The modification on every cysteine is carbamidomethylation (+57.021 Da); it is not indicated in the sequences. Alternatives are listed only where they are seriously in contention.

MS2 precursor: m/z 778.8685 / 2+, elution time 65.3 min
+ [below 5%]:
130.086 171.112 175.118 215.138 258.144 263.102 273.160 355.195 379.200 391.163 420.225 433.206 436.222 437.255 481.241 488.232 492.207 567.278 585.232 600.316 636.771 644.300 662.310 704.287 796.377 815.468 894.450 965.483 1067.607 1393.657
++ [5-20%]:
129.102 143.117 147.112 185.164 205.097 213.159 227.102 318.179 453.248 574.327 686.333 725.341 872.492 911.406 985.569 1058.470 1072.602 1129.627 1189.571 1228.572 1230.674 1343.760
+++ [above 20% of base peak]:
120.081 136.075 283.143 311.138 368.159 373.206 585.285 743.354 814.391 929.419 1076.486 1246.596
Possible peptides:
1. YFGLFDAGTPDPEK (prob. 99%)
PTMs: none
Theoretical neutral mass: 1555.7195 Da
Backbone bonds with an ion: 10 of 13
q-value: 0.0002
Source protein: Uncharacterized protein LOC116297541 (LOC116297541, A0A6P8I287)
Position in protein: 245-258
Observed mass: 1555.722 Da
Stretches of unproven order: D6-G8, P12-E13
Fragment assignments:
147.112 → y1 +K
373.206 → y3 +PE
488.232 → y4 +D
585.285 → y5 +P
686.333 → y6 +T
929.419 → y9 +DAG
1076.486 → y10 +F
1189.571 → y11 +L
1246.596 → y12 +G
1393.657 → y13 +F
311.138 → b2 +YF
368.159 → b3 +G
481.241 → b4 +L
129.102 → y1-H2O
130.086 → y1-NH3
258.144 → y2-H2O
355.195 → y3-H2O
567.278 → y5-H2O
911.406 → y9-H2O
1058.470 → y10-H2O
1228.572 → y12-H2O
283.143 → a2
453.248 → a4
143.117 → int(GL-CO)
171.112 → int(GL)
205.097 → int(FG)
227.102 → int(PE)
263.102 → int(FD)
318.179 → int(FGL)
391.163 → int(FDAG)
433.206 → int(GLFD)
120.081 → immonium F
136.075 → immonium Y

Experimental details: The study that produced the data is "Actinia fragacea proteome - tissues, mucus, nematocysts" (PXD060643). Sample from Actinia fragacea. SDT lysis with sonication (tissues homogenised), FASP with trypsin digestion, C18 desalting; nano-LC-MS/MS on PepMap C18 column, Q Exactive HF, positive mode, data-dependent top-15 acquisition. Sample conditions: material: nematocysts; extract: SDT buffer protein extract, trypsin digest. The sample was digested using trypsin. Instrument of acquisition: Q Exactive HF.